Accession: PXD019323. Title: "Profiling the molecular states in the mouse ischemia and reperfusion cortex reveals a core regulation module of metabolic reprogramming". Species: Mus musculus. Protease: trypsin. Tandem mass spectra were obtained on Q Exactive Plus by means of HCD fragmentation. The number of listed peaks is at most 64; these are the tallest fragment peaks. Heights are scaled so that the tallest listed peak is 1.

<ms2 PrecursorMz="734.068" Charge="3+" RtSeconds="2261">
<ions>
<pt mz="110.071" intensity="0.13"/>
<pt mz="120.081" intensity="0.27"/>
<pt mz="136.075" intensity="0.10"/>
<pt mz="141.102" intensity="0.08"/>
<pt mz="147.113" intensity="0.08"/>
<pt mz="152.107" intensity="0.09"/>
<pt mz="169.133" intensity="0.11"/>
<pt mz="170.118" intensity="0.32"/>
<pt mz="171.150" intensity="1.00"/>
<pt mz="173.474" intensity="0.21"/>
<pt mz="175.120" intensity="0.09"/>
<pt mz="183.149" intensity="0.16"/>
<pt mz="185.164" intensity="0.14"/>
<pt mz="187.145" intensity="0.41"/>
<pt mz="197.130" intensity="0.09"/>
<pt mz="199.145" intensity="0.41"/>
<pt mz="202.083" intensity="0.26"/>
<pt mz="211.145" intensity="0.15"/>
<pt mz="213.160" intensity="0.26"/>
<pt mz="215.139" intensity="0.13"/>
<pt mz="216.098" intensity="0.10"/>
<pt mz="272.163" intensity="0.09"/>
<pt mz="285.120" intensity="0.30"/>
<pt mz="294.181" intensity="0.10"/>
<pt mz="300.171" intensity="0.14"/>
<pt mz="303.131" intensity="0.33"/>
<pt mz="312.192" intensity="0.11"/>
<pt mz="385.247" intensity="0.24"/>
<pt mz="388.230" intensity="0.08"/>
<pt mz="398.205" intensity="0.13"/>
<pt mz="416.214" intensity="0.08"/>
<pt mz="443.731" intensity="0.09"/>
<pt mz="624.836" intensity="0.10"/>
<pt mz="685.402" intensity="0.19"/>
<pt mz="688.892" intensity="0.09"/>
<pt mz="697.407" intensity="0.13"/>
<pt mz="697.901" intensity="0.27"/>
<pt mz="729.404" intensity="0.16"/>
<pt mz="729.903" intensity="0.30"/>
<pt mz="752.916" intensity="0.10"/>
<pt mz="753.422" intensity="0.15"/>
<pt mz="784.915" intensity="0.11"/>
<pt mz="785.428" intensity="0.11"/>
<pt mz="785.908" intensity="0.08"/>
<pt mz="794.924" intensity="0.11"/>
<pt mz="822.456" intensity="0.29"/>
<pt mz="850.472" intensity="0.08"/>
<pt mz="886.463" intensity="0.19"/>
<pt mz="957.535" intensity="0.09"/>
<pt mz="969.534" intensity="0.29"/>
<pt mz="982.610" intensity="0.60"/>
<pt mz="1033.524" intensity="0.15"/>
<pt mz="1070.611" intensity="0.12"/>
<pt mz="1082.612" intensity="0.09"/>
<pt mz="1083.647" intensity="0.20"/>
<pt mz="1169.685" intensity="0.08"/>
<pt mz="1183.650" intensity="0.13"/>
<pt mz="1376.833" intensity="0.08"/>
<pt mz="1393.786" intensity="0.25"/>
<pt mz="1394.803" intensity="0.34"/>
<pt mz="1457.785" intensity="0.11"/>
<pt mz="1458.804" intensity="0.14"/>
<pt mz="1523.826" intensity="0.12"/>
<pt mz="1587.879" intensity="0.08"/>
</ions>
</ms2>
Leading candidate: VVSNTIEPLTLFHK[hydroxyisobutyryl]M[Oxidation]GVGR
Reliability: 40%
Fragment assignments:
  171.150 a2
  199.145 b2
  303.131 internal SNT
  285.120 internal SNT-H2O
  822.456 y7-CH4SO
  969.534 y8-CH4SO
  120.081 F immonium
  685.402 y6-CH4SO
  886.463 y7
  729.404 y12++
  1033.524 y8
  697.407 y12-CH4SO++
  110.071 H immonium
  784.915 y13-H2O++
  1457.785 y12
  312.192 internal PLT
  294.181 internal PLT-H2O
  1082.612 y9-CH4SO
  175.120 y1
  443.731 y7++
  416.214 internal SNTI
  850.472 y14++
  388.230 y4